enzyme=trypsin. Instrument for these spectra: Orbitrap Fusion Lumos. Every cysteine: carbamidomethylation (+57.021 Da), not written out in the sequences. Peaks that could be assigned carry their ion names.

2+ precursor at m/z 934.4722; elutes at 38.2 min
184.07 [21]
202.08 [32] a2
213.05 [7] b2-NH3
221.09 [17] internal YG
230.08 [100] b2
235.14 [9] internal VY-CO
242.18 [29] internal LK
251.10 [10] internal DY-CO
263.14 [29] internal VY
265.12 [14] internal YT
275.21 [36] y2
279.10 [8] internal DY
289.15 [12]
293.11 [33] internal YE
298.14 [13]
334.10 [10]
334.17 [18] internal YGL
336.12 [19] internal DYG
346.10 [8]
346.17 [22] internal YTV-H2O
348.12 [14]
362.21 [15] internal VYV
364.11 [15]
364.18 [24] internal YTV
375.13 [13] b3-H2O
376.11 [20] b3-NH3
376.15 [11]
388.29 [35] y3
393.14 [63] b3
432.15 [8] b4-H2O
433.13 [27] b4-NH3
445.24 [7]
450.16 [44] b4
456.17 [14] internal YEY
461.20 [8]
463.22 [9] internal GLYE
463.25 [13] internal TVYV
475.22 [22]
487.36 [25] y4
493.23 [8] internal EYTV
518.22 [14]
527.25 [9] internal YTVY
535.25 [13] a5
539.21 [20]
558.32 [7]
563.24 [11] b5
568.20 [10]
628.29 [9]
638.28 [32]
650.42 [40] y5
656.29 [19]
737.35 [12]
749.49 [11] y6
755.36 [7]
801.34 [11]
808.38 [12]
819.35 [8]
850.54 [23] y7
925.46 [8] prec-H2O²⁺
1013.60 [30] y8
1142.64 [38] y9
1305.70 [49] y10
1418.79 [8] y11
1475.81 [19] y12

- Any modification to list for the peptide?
  No modification to report.

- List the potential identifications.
  NDYGLYEYTVYVLKK
Estimated probability: 99%
Close rivals: none in contention